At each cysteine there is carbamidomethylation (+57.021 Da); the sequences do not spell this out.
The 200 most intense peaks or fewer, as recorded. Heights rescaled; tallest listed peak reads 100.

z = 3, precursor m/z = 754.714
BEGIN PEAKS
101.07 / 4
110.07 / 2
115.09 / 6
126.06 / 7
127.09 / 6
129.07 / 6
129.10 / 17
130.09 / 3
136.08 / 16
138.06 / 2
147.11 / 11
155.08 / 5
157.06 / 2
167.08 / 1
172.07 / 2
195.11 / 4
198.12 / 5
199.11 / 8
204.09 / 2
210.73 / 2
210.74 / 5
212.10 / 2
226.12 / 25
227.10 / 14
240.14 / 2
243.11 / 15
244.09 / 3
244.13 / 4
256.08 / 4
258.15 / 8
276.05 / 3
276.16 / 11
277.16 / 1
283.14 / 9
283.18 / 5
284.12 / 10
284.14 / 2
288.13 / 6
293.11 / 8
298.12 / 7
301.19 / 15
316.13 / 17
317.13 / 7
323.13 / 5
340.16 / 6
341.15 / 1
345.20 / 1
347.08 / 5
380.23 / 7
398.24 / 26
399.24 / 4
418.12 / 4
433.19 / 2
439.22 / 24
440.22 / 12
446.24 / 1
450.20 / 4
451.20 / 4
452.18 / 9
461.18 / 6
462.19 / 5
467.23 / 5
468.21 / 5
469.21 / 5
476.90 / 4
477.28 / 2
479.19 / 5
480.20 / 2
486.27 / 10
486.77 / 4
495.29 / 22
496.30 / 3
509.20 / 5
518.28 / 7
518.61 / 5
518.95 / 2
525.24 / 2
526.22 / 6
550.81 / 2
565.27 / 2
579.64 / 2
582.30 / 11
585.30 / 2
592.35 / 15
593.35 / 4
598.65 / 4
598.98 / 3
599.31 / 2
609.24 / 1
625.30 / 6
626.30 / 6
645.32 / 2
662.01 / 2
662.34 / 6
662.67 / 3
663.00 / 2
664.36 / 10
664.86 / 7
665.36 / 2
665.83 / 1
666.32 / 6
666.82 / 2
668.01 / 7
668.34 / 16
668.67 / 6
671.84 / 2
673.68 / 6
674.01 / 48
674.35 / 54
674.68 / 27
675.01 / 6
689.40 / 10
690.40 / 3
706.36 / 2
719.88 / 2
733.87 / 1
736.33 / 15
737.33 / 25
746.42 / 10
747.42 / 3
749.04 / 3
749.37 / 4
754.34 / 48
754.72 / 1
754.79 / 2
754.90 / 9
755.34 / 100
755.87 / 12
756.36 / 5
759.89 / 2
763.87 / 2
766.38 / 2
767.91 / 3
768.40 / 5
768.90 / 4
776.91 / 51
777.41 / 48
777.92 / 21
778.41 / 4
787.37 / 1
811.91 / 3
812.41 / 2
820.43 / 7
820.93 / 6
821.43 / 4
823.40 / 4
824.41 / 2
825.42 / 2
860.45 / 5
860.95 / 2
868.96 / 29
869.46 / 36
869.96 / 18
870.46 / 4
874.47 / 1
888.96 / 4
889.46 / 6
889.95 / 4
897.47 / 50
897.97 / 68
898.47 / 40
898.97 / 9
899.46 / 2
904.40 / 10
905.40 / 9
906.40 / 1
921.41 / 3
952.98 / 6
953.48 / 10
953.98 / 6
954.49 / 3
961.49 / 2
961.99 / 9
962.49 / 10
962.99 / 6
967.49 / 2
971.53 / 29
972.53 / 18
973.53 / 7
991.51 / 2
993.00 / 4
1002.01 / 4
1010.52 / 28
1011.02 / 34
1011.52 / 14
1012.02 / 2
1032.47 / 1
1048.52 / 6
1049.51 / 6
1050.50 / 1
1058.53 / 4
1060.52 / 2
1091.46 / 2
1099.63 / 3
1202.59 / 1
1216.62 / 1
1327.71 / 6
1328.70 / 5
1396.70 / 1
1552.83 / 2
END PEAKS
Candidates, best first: {"AGNPQ(+0.98)GPSPQGGNKPQGPPPPPGK": "confident"}
Modifications: deamidation on Q5 | Calculated mass: 2261.1189 Da | From protein: Basic salivary proline-rich protein 1 (PRB1, P04280) | Position in protein: 33-56 | Measured neutral mass: 2261.120 Da | Order not fixed by the main ion series: A1-G2, P9-Q10, G11-N13, P22-G23
Interpreted peaks: 897.97 y19^2 M+1; 674.35 y21^3 M+1; 776.91 y16^2; 897.47 y19^2; 674.01 y21^3; 777.41 y16^2 M+1; 898.47 y19^2 M+2; 869.46 y18^2 M+1; 1011.02 y21^2 M+1; 868.96 y18^2; 971.53 y10; 1010.52 y21^2; 674.68 y21^3 M+2; 398.24 y4; 226.12 PQ internal; 495.29 y5; 777.92 y16^2 M+2; 869.96 y18^2 M+2; 972.53 y10 M+1; 129.10 y1-18; 243.11 b3; 592.35 y6; 301.19 y3; 1011.52 y21^2 M+2; 227.10 PQ(+0.98) internal; 582.30 PQGGNK internal; 147.11 y1; 746.42 y8; 689.40 y7; 953.48 y20-17^2; 486.27 y10^2; 962.49 y20^2 M+1; 664.36 y14^2; 284.12 PQ(+0.98)G internal; 961.99 y20^2; 898.97 y19^2 M+3; 283.14 PQG internal; 452.18 b5-17; 199.11 PQ(+0.98)-28 internal; 973.53 y10 M+2; 820.43 y17^2; 380.23 y4-18; 664.86 y14^2 M+1; 953.98 y20-17^2 M+1; 952.98 y20-18^2; 820.93 y17^2 M+1; 127.09 GP-28 internal; 526.22 b6; 340.16 b4; 129.07 b2; 1049.51 b23-18^2; 1327.71 y14; 675.01 y21^3 M+3; 962.99 y20^2 M+2; 889.46 y19-17^2 M+1; 155.08 GP internal; 283.18 y3-18; 860.45 y18-17^2; 469.21 b5; 1328.70 y14 M+1; 468.21 PQ(+0.98)GPS internal; 323.13 b4-17; 467.23 PSPQG internal; 509.20 b6-17; 768.40 y16-17^2; 198.12 PQ-28 internal; 451.20 b5-18; 768.90 y16-17^2 M+1; 486.77 y10^2 M+1; 749.37 p-17^3 M+1; 870.46 y18^2 M+3; 101.07 a2; 821.43 y17^2 M+2; 1002.01 y21-17^2; 888.96 y19-17^2; 889.95 y19-17^2 M+2; 195.11 PP internal; 593.35 y6 M+1; 399.24 y4 M+1; 130.09 y1-17; 954.49 y20-17^2 M+2; 496.30 y5 M+1; 690.40 y7 M+1; 1099.63 y11; 749.04 p-17^3; 719.88 y15-17^2; 212.10 NP internal; 172.07 GN internal; 1552.83 y16; 284.14 PQG internal M+1; 1012.02 y21^2 M+3; 860.95 y18-17^2 M+1; 345.20 y7^2; 787.37 b17^2; 341.15 NPQ(+0.98) internal; 446.24 PPPPG internal; 874.47 y9

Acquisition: Taxonomy: Homo sapiens. Conditions of this sample: material: stimulated saliva; extract: LysC and trypsin digest; method: nano-LC C18 reversed phase, Q Exactive HF, top12 DDA HCD. Which fragmentation method? HCD.